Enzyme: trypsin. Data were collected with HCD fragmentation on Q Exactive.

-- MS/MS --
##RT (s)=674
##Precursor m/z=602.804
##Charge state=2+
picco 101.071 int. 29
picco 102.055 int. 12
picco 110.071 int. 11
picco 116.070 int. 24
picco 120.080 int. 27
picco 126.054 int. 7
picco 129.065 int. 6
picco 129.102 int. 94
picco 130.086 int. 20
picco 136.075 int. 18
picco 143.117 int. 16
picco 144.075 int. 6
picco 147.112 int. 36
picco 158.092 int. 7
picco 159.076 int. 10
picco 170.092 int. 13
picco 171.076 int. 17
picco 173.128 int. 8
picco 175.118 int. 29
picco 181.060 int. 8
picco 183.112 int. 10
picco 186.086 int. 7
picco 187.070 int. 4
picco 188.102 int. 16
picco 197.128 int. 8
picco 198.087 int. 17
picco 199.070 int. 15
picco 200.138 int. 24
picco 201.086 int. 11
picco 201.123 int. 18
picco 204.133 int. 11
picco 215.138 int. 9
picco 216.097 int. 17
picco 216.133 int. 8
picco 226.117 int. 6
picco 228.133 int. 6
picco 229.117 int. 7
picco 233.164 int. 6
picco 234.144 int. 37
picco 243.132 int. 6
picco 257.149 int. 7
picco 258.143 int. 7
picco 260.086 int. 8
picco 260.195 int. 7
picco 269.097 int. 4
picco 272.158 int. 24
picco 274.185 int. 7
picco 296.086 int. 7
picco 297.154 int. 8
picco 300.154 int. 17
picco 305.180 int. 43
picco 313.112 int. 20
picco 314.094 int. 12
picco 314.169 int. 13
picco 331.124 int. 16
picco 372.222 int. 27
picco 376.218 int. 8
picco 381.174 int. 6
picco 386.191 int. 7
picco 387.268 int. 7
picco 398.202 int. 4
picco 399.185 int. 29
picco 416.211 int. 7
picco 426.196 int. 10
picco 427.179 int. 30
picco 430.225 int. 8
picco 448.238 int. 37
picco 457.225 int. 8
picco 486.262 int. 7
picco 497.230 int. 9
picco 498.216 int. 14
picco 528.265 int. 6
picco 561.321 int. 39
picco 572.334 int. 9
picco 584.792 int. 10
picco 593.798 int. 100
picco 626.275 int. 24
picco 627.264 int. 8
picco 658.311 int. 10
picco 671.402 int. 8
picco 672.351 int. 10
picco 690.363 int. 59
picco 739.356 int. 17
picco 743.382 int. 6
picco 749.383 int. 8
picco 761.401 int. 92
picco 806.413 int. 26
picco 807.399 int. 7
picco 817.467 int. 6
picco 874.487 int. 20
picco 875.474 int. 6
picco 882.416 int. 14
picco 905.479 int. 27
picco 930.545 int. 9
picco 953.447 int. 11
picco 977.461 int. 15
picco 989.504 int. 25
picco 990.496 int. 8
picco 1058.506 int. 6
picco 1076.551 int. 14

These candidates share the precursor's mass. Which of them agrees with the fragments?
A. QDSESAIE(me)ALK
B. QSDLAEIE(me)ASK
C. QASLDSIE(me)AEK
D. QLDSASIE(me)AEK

B. How many b and y ions does each candidate match? 6 for A, 12 for B, 4 for C and 5 for D.

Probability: 90%
Assigned peaks: a1 = 101.071, imm(E) = 102.055, y1-H2O = 129.102, y1-NH3 = 130.086, y1 = 147.112, int AS = 159.076, a2 = 188.102, b2-H2O = 198.087, b2-NH3 = 199.070, int AE = 201.086, int DL-CO = 201.123, int EI-CO = 215.138, b2 = 216.097, y2-H2O = 216.133, int DL = 229.117, y2 = 234.144, int EI = 243.132, int IE(me) = 257.149, y5-H2O++ = 272.158, int DLA = 300.154, y3 = 305.180, b3-H2O = 313.112, b3-NH3 = 314.094, int LAE = 314.169, b3 = 331.124, int EIE(me) = 386.191, b4-H2O = 426.196, b4-NH3 = 427.179, y4-H2O = 430.225, y4 = 448.238, int AEIE(me) = 457.225, b5-H2O = 497.230, b5-NH3 = 498.216, y5 = 561.321, precursor-H2O++ = 593.798, b6-H2O = 626.275, b6-NH3 = 627.264, y6-H2O = 672.351, y6 = 690.363, b7-H2O = 739.356, y7 = 761.401, y8 = 874.487, b8-H2O = 882.416, b9-H2O = 953.447, y9 = 989.504, y10 = 1076.551